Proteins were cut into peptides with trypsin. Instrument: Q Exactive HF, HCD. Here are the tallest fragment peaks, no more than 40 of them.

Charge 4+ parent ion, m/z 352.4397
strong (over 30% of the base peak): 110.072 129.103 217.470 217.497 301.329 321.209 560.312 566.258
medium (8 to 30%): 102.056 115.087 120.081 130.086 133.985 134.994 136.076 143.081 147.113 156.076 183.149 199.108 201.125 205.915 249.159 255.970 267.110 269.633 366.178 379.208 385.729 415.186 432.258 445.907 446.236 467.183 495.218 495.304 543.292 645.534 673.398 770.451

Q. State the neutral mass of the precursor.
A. 1405.730 Da, obtained as 4 × (m/z − 1.00728).

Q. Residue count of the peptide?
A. 12 residues long.

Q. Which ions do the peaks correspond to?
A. {"y1 +K": 147.113, "y3 +ER": 432.258, "y4 +Q": 560.312, "y5 +L": 673.398, "y6 +P": 770.451, "y6(2+)": 385.729, "y9(3+) +HEV": 379.208, "y11(3+) +AE": 445.907, "b2 +AA": 143.081, "y1-18": 129.103, "y1-17": 130.086, "y4-17": 543.292, "a2": 115.087, "HEV internal": 366.178, "EHEV internal": 495.218, "E immonium": 102.056, "H immonium": 110.072}

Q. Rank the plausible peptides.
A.
1. AAEHEVPLQERK: 0.99

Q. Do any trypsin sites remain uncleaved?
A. Yes, 1; the enzyme did not cut after R11.

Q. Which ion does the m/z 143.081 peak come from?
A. The ion at m/z 143.081 is b2, corresponding to the first 2 residues (AA), charge 1+.